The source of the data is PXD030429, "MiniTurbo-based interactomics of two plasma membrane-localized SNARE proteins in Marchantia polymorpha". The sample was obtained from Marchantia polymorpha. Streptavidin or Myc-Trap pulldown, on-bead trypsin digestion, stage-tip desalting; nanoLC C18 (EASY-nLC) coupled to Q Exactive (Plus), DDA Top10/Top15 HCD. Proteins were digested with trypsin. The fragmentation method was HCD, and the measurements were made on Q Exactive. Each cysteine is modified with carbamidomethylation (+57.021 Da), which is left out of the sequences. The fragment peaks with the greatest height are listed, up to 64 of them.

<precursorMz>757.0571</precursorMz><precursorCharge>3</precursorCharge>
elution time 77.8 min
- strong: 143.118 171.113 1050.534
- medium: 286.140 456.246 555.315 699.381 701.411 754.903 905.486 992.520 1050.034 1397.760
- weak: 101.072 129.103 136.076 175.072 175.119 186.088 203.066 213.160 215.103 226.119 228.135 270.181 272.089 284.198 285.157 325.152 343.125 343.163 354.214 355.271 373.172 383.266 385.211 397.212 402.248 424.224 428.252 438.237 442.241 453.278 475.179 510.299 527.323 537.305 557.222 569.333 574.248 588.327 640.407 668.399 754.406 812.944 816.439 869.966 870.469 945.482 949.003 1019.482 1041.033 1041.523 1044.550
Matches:
#1 AVDSSANVQPQKVEDIWNLR, 0.99
Modified residues: none | Formula: C98H157N29O33 | Monoisotopic mass: 2268.1499 Da | Matched intensity: 71% | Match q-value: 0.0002 | From protein: Sulfite oxidase (Mp_3g16210, A0AAF6B1D1) | Position in protein: 361-380 | Protein's organism: Marchantia polymorpha | Residues whose order the peaks leave open: A1-V2, V8-Q9, P10-K12, N18-L19
Annotated peaks: 101.072 = Q immonium, 143.118 = a2, 171.113 = b2, 175.072 = SS internal, 175.119 = y1, 186.088 = AN internal, 203.066 = DS internal, 215.103 = VD internal, 226.119 = QP internal, 228.135 = VQ internal, 285.157 = ANV internal, 286.140 = b3, 354.214 = PQK internal, 373.172 = b4, 402.248 = y3, 588.327 = y4, 699.381 = y11(2+), 701.411 = y5, 754.406 = y12-H2O(2+), 754.903 = y12-NH3(2+), 812.944 = y13(2+), 816.439 = y6, 869.966 = y14(2+), 870.469 = y14(2+) M+1, 905.486 = y15(2+), 945.482 = y7, 949.003 = y16(2+), 992.520 = y17(2+), 1041.033 = y18-H2O(2+), 1041.523 = y18-NH3(2+), 1044.550 = y8, 1050.034 = y18(2+), 1050.534 = y18(2+) M+1, 1397.760 = y11